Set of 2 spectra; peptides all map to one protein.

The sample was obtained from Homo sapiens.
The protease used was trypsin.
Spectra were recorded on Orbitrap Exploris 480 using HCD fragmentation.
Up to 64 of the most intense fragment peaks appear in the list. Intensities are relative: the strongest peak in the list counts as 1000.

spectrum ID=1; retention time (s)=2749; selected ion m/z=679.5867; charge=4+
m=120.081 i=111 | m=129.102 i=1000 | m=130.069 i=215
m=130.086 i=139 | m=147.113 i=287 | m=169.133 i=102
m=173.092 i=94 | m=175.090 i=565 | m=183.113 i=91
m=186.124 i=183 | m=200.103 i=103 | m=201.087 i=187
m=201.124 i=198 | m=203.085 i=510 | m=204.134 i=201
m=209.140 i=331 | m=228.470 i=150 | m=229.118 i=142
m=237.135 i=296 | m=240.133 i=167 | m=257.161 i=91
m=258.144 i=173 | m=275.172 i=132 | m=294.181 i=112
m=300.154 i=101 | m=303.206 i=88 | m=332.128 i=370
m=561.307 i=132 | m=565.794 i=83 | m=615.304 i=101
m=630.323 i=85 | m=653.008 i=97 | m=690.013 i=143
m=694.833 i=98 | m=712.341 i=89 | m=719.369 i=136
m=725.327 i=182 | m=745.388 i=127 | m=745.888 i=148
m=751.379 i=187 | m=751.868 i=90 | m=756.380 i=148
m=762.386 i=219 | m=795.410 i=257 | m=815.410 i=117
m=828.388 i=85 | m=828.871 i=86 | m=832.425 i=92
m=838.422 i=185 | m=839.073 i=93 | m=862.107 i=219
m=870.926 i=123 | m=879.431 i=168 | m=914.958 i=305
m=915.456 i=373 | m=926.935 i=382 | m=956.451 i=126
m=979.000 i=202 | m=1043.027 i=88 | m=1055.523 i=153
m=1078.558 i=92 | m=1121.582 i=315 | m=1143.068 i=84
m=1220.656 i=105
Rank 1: MAEVEAQKAQQLEEARLQEEEQK
Probability correct: 0.99
Not ruled out: none close
Ion assignments:
129.102,y1-H2O
175.090,a2
203.085,b2
915.456,y15²⁺ 13C
332.128,b3
914.958,y15²⁺
147.113,y1
795.410,y20³⁺
762.386,y19³⁺
862.107,y22³⁺
979.000,y16²⁺
201.124,internal-EV-CO
201.087,internal-AE
751.379,y12²⁺
838.422,y21³⁺
258.144,y2-NH3
879.431,y14²⁺
229.118,internal-EV
130.086,y1-NH3
719.369,y18³⁺
275.172,y2
870.926,y14-NH3²⁺
815.410,y13²⁺
200.103,internal-AQ
300.154,internal-AEV
694.833,y11²⁺
653.008,y16³⁺
173.092,internal-AE-CO
1078.558,y18²⁺
257.161,y2-H2O
1043.027,y17²⁺
630.323,y10²⁺
1143.068,y19²⁺
565.794,y9²⁺
Probable second peptide in the scan: HVDYVVDQVVGK, 2+, precursor 679.36. Ions: y2 204.134, b2 237.135, b7 828.388, b8 956.451, b9 1055.523, y10 1121.582, y11 1220.656

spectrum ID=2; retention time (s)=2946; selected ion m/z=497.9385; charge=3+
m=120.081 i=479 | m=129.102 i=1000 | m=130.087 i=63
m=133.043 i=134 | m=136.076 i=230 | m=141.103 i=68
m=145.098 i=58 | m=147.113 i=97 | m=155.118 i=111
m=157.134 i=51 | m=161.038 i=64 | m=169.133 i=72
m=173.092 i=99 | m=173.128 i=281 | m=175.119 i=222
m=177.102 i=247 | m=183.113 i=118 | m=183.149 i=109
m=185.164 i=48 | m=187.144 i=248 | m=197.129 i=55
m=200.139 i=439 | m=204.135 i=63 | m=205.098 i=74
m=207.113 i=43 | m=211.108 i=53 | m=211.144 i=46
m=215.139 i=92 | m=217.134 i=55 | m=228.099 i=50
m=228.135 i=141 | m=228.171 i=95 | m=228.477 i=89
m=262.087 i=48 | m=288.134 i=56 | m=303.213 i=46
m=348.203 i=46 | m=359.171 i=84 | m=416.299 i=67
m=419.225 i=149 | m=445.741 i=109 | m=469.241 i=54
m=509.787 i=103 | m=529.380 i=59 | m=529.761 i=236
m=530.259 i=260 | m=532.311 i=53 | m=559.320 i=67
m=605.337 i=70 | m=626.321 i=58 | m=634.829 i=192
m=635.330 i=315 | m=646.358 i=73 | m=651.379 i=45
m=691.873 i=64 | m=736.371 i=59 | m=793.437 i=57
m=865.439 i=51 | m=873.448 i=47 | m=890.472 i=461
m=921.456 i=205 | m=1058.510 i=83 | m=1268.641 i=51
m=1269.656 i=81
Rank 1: GCTIVKPFNLSQGK
Probability correct: 0.99
Not ruled out: none close
Ion assignments:
129.102,y1-H2O
120.081,Imm-F
890.472,y8
419.225,y4
133.043,a2
445.741,y8²⁺
509.787,y9²⁺
147.113,y1
359.171,internal-PFN
646.358,y6
559.320,y10²⁺
161.038,b2
204.135,y2
130.087,y1-NH3
532.311,y5
262.087,b3
873.448,y8-NH3

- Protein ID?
  Targeting protein for Xklp2 (TPX2, Q9ULW0).

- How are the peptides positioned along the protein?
  GCTIVKPFNLSQGK (300-313), MAEVEAQKAQQLEEARLQEEEQK (678-700).

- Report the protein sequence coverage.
  They cover 37 of 747 residues (5%).